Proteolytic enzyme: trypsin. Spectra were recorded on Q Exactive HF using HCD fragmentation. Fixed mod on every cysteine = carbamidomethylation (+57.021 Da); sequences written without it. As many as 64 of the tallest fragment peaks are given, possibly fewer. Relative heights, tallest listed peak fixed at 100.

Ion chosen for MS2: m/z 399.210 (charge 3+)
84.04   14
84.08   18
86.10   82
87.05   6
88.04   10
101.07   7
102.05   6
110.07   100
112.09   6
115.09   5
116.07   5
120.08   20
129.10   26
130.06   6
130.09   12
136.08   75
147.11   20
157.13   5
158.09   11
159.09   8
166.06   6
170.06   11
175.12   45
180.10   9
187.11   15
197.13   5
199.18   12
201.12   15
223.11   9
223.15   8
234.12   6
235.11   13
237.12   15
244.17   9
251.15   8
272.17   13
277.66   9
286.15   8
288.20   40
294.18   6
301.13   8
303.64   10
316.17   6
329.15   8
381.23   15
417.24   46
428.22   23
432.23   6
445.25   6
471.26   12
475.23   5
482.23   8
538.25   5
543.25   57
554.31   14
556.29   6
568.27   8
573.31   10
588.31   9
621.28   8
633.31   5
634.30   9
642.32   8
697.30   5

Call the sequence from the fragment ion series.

With m/z 399.210 and charge 3+, the precursor has a neutral mass of 1194.608 Da.

The y ions, taken from the C-terminus, build up from water plus a proton (19.018):
y1 175.12: +156.10 = R
y2 288.20: +113.08 = L/I
y3 417.24: +129.04 = E
y4 554.31: +137.07 = H
From the end of the y ladder to the whole peptide (MH+): 641.31 = an unresolved gap

From the N-terminus, the b series, with one proton (1.007) as its origin:
b? 329.15: +328.14 = an unresolved gap
b? 428.22: +99.07 = V
b? 543.25: +115.03 = D
b? 642.32: +99.07 = V

That gives [328.14 Da]VDVHELR; these steps do not settle the rest. L is written for L/I.

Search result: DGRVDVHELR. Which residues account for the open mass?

DGR weighs 328.150, for the gap of 328.14.
The peptide's calculated mass is 1194.611 Da.

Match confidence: firm
Fragment ions: immonium E-H2O 84.04; immonium L/I 86.10; a1 88.04; immonium E 102.05; immonium H 110.07; immonium R-NH3 112.09; y1-NH3 158.09; y1 175.12; y4++ 277.66; y2 288.20; b3 329.15; y3 417.24; b4 428.22; b5 543.25; y4 554.31; b6 642.32